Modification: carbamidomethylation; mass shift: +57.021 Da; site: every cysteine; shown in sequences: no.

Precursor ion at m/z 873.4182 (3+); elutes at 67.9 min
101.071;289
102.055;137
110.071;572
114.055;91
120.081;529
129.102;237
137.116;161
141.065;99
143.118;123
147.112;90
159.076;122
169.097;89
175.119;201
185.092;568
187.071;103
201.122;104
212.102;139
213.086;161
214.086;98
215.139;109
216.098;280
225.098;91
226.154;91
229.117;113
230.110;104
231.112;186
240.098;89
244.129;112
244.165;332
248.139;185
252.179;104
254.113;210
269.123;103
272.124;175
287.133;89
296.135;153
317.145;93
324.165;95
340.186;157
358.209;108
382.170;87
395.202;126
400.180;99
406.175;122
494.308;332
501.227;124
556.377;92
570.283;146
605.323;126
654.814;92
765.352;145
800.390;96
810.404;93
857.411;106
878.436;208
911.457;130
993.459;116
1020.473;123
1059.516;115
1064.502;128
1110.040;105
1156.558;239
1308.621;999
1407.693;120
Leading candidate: (ac)-AASQTSQTVASHVPFADLCSTLER, probability 99%
PTMs: acetylation on the N-terminus
Elemental formula: C110H176N32O40S
Explained intensity: 63%
Backbone bonds with an ion: 13 of 23
Protein match: DNA ligase 4 (LIG4, P49917)
Location: 2-25
Taxon: Homo sapiens
Order not fixed by the main ion series: S6-V13, S20-E23
Fragment ions: 101.071 [imm Q]; 102.055 [imm E]; 110.071 [imm H]; 114.055 [b1]; 120.081 [imm F]; 141.065 [int AS-H2O]; 159.076 [int AS]; 175.119 [y1]; 185.092 [b2]; 187.071 [int AD]; 201.122 [int TV]; 215.139 [int TL]; 216.098 [int SQ]; 225.098 [int SH]; 229.117 [int DL]; 244.129 [a3]; 254.113 [b3-H2O]; 272.124 [b3]; 287.133 [y2-NH3]; 296.135 [int ASH]; 317.145 [int SQT]; 324.165 [int SHV]; 382.170 [b4-H2O]; 395.202 [int VASH]; 400.180 [b4]; 501.227 [b5]; 605.323 [y5]; 654.814 [y11 2+]; 765.352 [y6]; 878.436 [y7]; 993.459 [y8]; 1059.516 [y19 2+]; 1064.502 [y9]; 1110.040 [y20 2+]; 1308.621 [y11]; 1407.693 [b14]

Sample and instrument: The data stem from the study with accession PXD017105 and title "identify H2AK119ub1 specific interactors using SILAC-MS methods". Species sampled: Homo sapiens. Sample conditions: strain: HEK293T; material: nuclear extract pull-down; extract: mononucleosome pull-down, in-gel digest; bait: H2AK119ub1 mononucleosome and unmodified H2A mononucleosome mixed. Digestion was done with trypsin. The measurements used Q Exactive as the mass spectrometer and HCD for fragmentation.